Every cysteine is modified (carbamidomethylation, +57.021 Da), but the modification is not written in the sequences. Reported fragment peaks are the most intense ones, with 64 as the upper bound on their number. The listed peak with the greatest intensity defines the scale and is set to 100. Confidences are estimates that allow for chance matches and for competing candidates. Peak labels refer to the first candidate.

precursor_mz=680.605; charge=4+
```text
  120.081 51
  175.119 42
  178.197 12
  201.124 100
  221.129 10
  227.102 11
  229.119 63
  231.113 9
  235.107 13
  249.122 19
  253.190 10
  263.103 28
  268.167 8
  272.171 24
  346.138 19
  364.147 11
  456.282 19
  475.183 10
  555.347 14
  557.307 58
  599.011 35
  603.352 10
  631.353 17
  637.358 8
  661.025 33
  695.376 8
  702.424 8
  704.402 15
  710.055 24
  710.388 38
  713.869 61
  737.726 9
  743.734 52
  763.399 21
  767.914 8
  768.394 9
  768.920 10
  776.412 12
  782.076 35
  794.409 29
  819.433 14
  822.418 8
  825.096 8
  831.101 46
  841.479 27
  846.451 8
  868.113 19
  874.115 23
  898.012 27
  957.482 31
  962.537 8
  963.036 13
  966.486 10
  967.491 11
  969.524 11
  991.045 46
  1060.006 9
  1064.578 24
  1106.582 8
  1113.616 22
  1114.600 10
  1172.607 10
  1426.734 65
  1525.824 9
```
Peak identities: 120.081: F immonium, 175.119: y(1), 201.124: a(2), 221.129: int TF-28, 229.119: b(2), 231.113: int TF-18, 235.107: int FD-28, 249.122: int TF, 263.103: int FD, 456.282: int GELK(me2), 557.307: y(9)(2+), 599.011: y(15)(3+), 631.353: y(6), 661.025: y(17)(3+), 710.055: y(18)(3+), 710.388: y(18)(3+) M+1, 713.869: y(12)(2+), 743.734: y(19)(3+), 763.399: y(13)(2+), 776.412: y(7)-18, 782.076: y(20)(3+), 794.409: y(7), 831.101: y(21)(3+), 841.479: y(14)(2+), 874.115: y(22)(3+), 898.012: y(15)(2+), 957.482: y(8), 962.537: y(16)(2+), 963.036: y(16)(2+) M+1, 991.045: y(17)(2+), 1064.578: y(18)(2+), 1106.582: y(19)-17(2+), 1113.616: y(9), 1172.607: y(20)(2+), 1426.734: y(12), 1525.824: y(13)
Peptide candidates:
1. VEFDTFGELK(me2)VPTDK(me2)YYGAQTVR: 90%
Modified residues: dimethylation on K10 and dimethylation on K15; Calculated mass: 2718.3905 Da; Share of listed intensity explained: 78%; Bonds covered: 16 of 22; Taxon: Mus musculus; Precursor neutral mass: 2718.391 Da

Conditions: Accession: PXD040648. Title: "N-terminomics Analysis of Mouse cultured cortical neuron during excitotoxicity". The sample comes from Mus musculus. Recorded for this sample: strain: C57BL/6; material: primary cortical neurons (embryonic, 7 days in vitro); medium: neurobasal medium with B27; extract: N-terminal peptide enrichment (TAILS); fraction: fraction 2. Enzyme used for proteolysis: trypsin. Peptides were fragmented with HCD and the spectra were recorded on LTQ Orbitrap.